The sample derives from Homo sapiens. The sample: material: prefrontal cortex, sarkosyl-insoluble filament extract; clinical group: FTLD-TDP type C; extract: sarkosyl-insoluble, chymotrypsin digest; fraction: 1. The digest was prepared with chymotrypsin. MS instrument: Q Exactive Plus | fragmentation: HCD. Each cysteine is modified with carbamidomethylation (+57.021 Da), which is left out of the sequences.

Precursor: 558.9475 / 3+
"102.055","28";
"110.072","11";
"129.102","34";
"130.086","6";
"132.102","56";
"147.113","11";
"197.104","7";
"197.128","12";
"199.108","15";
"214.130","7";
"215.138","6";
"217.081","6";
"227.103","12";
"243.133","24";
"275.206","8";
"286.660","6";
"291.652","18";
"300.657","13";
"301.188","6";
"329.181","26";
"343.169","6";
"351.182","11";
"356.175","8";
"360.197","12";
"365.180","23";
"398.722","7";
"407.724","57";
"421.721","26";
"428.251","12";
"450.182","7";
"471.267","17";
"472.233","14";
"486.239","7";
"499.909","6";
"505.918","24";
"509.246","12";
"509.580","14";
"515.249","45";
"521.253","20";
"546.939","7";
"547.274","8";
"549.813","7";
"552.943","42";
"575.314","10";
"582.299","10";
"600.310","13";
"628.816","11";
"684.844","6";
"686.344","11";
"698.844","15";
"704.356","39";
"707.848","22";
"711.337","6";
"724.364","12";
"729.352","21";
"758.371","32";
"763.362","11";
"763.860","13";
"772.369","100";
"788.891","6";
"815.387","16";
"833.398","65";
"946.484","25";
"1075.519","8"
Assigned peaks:
132.102	y(1)
575.314	y(5)
704.356	y(6)
833.398	y(7)
946.484	y(8)
1075.519	y(9)
214.130	b(2)
343.169	b(3)
471.267	b(4)
600.310	b(5)
300.657	b(5)(2+)
729.352	b(6)
365.180	b(6)(2+)
421.721	b(7)(2+)
486.239	b(8)(2+)
628.816	b(10)(2+)
707.848	b(12)(2+)
772.369	b(13)(2+)
243.133	y(2)-H2O
686.344	y(6)-H2O
815.387	y(7)-H2O
197.104	b(2)-NH3
582.299	b(5)-H2O
291.652	b(5)-H2O(2+)
711.337	b(6)-H2O
356.175	b(6)-H2O(2+)
698.844	b(12)-H2O(2+)
763.362	b(13)-H2O(2+)
763.860	b(13)-NH3(2+)
552.943	p-H2O(3+)
217.081	internal SE
102.055	imm. E
Ranked matches:
1) GREKEELEERASEL (confident, 99%)
Mods: none | Chemical formula: C68H115N21O28 | Backbone bonds with an ion: 11 of 13 | Protein: F-box only protein 41 (FBXO41, Q8TF61) | Residues: 259-272 | Precursor neutral mass: 1673.821 Da